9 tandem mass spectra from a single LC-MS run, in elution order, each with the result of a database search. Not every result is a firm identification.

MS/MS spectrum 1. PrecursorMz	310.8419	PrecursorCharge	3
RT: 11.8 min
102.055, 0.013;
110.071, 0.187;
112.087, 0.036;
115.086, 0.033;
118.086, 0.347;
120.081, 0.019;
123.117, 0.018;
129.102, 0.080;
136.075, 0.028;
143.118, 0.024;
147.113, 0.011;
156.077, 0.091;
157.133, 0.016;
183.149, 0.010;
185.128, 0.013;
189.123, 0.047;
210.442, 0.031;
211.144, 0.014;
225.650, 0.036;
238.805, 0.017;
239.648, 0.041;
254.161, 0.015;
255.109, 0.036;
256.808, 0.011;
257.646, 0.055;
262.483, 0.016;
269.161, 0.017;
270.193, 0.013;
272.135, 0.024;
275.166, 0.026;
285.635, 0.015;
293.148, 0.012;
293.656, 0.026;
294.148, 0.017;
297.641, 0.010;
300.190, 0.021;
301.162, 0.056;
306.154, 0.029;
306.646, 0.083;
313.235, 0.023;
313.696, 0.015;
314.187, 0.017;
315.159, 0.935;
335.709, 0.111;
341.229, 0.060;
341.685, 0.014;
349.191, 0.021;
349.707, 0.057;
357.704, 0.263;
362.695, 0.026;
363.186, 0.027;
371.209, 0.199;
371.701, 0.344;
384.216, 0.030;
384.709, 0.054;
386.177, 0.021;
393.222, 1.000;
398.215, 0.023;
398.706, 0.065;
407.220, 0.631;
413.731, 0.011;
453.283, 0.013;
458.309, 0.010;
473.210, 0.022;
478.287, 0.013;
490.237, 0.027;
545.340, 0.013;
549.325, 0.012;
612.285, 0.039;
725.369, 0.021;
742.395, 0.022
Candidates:
  DRNSRLAV, probability 0.95
Molecular formula: C37H67N15O13
Mass error: -0.4 ppm
Explained intensity: 51%
Annotation: b5 2+ at 315.159, b7 2+ at 407.220, y1 at 118.086, b6 2+ at 371.701, b5-NH3 2+ at 306.646, b7-NH3 2+ at 398.706, RLA internal at 341.229, y2 at 189.123, b5-NH3 at 612.285, b2-NH3 at 255.109, Imm-R-NH3 at 112.087, b5-H2O 2+ at 306.154, b6-NH3 2+ at 363.186, b6-H2O 2+ at 362.695, b2 at 272.135, b7-H2O 2+ at 398.215, b6 at 742.395, b4 at 473.210, b3 at 386.177, b6-NH3 at 725.369, LA-CO internal at 157.133, RL internal at 270.193, LA internal at 185.128, y5 at 545.340, y4 at 458.309

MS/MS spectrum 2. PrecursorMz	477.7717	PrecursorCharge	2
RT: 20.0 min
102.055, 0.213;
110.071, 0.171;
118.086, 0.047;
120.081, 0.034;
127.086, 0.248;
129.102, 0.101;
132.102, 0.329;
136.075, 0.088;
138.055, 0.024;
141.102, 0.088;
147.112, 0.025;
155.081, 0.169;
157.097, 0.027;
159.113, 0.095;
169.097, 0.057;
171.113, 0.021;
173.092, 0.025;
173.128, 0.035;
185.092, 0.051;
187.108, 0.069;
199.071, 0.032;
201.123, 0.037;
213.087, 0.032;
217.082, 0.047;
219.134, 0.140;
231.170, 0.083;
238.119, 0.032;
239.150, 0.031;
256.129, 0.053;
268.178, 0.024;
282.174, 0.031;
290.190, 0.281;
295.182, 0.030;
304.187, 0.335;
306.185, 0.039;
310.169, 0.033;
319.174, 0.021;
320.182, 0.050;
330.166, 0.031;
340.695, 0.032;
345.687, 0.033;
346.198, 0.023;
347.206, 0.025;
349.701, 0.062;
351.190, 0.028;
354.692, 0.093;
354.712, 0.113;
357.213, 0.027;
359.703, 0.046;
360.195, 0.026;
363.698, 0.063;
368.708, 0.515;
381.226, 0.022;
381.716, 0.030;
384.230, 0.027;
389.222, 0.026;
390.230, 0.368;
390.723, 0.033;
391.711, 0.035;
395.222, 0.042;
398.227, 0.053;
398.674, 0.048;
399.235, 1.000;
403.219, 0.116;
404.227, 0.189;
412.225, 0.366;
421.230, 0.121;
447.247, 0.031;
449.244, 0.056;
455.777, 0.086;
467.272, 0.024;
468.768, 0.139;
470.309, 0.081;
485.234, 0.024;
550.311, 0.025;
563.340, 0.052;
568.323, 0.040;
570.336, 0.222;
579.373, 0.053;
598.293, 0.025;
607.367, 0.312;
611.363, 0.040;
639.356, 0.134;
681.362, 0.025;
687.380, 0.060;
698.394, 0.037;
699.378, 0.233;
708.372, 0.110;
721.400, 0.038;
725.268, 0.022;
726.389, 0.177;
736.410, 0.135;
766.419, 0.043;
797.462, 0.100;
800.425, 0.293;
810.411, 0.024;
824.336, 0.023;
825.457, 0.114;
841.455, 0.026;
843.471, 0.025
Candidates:
  VRLTHESL, probability 0.80
Annotation: b6 2+ at 368.708, b7 2+ at 412.225, b5 2+ at 304.187, y1 at 132.102, b5 at 607.367, Imm-E at 102.055, Imm-H at 110.071, y2 at 219.134, prec-H2O 2+ at 468.768, b6 at 736.410, b7-H2O 2+ at 403.219, b4 at 470.309, a5 at 579.373, b6-H2O 2+ at 359.703, y2-H2O at 201.123, y3-H2O at 330.166, b2-NH3 at 239.150, b5-H2O 2+ at 295.182, b6-NH3 2+ at 360.195, y6-H2O at 681.362, y4 at 485.234

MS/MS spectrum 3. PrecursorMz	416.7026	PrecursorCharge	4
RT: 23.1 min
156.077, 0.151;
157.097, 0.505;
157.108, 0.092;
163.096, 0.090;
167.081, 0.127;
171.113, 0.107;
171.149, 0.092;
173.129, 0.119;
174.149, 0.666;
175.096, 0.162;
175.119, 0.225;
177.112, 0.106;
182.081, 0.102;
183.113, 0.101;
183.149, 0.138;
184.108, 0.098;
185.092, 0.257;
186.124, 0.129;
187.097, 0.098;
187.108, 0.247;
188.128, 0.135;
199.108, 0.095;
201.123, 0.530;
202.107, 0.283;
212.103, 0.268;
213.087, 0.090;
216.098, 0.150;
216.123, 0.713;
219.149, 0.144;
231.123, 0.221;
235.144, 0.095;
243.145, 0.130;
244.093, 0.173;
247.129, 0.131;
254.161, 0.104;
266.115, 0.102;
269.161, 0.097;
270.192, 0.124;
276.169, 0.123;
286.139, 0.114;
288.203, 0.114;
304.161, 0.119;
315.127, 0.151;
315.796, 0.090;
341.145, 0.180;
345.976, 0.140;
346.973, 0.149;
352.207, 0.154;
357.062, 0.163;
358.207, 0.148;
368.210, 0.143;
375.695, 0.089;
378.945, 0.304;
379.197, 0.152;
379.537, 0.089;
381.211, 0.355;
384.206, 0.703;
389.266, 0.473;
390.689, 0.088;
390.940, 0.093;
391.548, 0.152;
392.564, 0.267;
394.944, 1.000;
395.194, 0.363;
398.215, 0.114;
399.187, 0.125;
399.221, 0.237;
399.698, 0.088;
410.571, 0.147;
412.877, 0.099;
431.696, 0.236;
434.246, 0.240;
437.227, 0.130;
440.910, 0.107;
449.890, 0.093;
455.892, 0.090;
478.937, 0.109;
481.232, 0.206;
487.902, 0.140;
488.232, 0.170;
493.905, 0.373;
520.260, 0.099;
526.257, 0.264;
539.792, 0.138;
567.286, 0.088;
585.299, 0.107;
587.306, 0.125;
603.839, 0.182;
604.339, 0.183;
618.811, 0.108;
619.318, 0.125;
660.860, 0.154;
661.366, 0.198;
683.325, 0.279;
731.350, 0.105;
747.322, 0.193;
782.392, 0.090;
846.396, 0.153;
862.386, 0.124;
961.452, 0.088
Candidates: unidentified

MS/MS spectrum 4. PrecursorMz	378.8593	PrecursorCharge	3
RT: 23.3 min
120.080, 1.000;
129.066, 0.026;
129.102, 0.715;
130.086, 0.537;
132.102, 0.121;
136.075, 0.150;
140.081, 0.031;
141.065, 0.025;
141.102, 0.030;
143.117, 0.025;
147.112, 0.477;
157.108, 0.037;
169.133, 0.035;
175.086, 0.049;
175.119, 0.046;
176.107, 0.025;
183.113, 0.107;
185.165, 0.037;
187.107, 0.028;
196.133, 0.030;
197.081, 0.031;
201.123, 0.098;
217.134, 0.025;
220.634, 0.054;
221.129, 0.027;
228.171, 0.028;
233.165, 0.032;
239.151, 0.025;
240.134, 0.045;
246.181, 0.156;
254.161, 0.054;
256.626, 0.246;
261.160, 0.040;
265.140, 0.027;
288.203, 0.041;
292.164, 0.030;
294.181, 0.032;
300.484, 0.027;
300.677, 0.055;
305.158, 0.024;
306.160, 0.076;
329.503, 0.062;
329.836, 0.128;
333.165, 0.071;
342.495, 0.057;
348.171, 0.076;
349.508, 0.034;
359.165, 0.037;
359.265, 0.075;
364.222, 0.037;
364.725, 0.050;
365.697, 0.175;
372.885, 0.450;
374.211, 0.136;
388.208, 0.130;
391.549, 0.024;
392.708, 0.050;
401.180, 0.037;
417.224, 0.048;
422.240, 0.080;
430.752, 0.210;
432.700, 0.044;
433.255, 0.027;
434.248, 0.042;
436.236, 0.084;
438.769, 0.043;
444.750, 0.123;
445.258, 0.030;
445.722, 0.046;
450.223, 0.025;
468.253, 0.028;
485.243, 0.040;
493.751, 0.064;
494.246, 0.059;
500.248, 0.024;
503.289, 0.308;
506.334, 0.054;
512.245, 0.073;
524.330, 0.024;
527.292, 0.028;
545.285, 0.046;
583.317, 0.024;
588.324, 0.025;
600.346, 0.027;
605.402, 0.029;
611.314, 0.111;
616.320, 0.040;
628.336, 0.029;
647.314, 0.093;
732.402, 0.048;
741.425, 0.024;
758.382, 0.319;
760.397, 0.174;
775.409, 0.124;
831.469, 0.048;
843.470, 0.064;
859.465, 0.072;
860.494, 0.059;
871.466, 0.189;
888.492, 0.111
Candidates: not identified

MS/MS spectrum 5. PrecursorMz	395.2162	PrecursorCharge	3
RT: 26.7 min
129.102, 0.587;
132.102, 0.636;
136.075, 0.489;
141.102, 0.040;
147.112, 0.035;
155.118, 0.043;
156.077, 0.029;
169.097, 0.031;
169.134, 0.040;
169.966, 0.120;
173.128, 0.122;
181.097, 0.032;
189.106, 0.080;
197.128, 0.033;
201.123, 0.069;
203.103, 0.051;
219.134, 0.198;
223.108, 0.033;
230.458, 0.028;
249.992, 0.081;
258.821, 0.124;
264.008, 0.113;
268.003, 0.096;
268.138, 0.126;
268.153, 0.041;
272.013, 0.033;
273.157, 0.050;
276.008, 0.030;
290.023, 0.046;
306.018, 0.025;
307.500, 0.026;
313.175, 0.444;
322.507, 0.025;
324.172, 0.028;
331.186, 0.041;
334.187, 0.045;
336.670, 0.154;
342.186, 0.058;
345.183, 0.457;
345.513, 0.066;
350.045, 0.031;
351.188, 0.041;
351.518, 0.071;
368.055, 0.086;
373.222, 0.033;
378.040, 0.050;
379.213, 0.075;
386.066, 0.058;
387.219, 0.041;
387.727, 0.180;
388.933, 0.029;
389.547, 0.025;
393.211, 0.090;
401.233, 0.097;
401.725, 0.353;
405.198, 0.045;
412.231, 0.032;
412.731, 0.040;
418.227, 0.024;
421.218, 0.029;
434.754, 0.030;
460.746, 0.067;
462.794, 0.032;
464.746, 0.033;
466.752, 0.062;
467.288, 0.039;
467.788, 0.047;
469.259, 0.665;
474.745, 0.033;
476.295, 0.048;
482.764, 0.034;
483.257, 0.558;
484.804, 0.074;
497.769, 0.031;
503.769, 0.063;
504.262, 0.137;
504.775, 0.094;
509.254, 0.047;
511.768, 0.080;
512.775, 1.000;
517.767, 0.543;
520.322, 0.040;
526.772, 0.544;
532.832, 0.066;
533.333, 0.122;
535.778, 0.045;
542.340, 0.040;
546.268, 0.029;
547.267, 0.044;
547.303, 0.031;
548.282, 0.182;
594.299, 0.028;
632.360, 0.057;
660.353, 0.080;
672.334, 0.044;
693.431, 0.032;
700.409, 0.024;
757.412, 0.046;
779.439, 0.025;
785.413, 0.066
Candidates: none found

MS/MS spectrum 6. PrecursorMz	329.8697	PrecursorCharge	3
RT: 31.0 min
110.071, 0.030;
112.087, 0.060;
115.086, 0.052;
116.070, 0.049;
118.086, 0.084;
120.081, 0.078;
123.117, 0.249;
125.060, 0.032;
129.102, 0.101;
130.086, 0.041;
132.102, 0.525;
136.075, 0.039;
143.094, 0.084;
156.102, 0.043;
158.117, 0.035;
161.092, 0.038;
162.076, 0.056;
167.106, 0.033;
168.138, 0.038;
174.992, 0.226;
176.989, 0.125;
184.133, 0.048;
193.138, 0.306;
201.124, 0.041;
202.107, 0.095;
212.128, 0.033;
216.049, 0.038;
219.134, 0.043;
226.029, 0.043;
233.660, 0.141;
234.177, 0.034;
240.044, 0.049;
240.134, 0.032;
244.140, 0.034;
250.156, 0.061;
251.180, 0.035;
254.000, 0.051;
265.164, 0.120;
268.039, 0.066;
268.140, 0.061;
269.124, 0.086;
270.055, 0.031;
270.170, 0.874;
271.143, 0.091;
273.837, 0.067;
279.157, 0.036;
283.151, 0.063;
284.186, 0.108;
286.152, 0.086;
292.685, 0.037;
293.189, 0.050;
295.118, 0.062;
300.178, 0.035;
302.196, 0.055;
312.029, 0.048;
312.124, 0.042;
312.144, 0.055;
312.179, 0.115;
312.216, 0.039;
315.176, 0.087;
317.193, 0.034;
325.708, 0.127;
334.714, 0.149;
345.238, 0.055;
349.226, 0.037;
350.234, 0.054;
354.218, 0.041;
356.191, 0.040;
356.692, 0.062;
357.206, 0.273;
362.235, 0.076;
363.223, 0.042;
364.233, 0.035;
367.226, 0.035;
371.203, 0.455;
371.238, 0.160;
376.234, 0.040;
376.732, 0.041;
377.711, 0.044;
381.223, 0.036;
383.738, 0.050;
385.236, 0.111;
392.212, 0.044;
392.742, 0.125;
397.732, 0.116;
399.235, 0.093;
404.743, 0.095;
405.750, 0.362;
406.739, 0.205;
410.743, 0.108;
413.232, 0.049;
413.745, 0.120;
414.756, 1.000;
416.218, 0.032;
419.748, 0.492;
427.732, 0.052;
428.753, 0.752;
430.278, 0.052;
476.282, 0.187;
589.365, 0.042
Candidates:
  ERLIRTSL, probability 0.95
Molecular formula: C42H78N14O13
Mass error: -0.0 ppm
Explained intensity: 27%
Annotation: b7 2+ at 428.753, y1 at 132.102, b7-H2O 2+ at 419.748, y4 at 476.282, a3 at 371.238, b5 2+ at 334.714, b5-H2O 2+ at 325.708, b6 2+ at 385.236, b3 at 399.235, b2-NH3 at 269.124, b2 at 286.152, b2-H2O at 268.140, Imm-R-NH3 at 112.087, y2 at 219.134, y5 at 589.365, y2-H2O at 201.124, b6-H2O 2+ at 376.234, b3-H2O at 381.223

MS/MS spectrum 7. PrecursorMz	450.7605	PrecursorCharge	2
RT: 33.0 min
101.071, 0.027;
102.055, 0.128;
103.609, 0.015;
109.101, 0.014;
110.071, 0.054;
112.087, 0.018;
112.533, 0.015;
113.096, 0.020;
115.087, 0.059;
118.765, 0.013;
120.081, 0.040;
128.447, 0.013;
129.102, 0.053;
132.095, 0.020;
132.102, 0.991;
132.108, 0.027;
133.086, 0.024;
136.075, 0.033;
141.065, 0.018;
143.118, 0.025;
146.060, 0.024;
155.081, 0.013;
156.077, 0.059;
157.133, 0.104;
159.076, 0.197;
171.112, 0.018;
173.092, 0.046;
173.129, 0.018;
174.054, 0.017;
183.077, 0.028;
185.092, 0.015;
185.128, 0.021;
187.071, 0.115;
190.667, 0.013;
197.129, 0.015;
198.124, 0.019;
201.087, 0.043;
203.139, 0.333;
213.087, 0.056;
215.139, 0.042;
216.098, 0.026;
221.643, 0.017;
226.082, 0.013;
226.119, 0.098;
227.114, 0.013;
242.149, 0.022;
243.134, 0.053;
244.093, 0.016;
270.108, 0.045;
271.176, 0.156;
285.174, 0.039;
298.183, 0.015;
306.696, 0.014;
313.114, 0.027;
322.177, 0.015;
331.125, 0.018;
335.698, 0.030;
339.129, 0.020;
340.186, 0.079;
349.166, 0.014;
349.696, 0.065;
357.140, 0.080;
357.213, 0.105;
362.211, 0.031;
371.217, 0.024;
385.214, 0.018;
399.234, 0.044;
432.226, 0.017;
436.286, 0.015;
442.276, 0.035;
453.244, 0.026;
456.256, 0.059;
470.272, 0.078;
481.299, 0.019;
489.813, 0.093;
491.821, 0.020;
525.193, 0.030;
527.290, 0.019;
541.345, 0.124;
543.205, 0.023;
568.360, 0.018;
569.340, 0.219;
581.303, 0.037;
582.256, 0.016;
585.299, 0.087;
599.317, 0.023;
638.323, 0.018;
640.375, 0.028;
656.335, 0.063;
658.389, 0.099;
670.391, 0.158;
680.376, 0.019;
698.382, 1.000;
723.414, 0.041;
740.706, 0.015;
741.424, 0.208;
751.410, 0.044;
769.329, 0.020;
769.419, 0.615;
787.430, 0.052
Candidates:
  LERAVEAL, probability 0.95
Molecular formula: C39H69N11O13
Mass error: -1.3 ppm
Explained intensity: 65%
Annotation: b6 at 698.382, y1 at 132.102, b7 at 769.419, y2 at 203.139, b5 at 569.340, a7 at 741.424, a6 at 670.391, Imm-E at 102.055, a5 at 541.345, y6 at 658.389, b4 at 470.272, b6 2+ at 349.696, ERAV internal at 456.256, b2 at 243.134, y7 at 787.430, EA-CO internal at 173.092, b3 at 399.234, b7-H2O at 751.410, EA internal at 201.087, a2 at 215.139, b5 2+ at 285.174, a4 at 442.276, y6-H2O at 640.375, EA-H2O internal at 183.077, b4-NH3 at 453.244, AV-CO internal at 143.118, y2-H2O at 185.128, b6-H2O at 680.376, Imm-R-NH3 at 112.087, b7 2+ at 385.214, AV internal at 171.112

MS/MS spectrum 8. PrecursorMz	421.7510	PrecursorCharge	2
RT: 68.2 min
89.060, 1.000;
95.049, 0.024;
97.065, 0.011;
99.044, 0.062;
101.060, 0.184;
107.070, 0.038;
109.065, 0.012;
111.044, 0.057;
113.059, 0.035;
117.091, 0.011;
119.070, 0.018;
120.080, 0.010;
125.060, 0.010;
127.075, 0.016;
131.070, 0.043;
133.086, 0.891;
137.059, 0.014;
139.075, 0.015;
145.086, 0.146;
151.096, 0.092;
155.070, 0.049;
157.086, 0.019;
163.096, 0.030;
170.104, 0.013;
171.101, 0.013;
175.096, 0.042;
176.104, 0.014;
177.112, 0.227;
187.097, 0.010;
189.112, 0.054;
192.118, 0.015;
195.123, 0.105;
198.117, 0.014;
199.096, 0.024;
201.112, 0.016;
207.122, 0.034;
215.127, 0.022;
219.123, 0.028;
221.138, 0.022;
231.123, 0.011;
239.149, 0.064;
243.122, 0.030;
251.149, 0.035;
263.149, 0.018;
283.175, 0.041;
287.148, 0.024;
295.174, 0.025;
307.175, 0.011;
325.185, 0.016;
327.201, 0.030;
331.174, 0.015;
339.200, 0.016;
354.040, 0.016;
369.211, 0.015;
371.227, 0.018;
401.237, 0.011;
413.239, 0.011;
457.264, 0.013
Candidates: unknown

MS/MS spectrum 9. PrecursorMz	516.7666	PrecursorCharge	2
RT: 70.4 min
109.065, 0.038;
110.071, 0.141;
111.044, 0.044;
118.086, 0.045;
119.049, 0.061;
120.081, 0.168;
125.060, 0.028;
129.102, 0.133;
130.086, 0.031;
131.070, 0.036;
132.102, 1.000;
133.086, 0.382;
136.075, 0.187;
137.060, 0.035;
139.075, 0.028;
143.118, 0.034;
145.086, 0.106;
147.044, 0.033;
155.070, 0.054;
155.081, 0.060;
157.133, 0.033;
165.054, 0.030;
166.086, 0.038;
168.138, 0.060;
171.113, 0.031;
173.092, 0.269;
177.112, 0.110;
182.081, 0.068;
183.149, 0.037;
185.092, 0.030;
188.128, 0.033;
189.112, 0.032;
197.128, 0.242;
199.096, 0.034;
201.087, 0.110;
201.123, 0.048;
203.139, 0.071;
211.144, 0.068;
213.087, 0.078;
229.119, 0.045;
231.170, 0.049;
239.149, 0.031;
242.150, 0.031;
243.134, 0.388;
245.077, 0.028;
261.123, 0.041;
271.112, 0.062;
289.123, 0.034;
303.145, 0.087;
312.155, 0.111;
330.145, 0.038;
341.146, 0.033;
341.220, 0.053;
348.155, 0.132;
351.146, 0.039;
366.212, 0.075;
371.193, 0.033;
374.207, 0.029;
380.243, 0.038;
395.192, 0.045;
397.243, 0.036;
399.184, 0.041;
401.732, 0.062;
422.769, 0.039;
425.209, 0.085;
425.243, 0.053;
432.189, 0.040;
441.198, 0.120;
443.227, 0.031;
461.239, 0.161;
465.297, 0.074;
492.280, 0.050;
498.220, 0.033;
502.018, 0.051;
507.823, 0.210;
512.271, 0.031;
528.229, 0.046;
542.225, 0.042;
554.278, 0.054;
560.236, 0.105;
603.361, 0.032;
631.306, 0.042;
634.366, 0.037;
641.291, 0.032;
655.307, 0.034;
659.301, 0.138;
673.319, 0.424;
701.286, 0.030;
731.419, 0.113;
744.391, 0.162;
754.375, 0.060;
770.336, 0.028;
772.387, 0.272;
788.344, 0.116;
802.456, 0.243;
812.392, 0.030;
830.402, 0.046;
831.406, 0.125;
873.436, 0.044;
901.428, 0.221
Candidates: not identified

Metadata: The biological material was derived from Homo sapiens. The sample: strain: LP-1; material: cell line MHC class I immunopeptides; extract: 20% acetonitrile C18 elution. The peptides under study were measured in the absence of a protease digestion step. The instrument was Q Exactive, and the fragmentation method was HCD.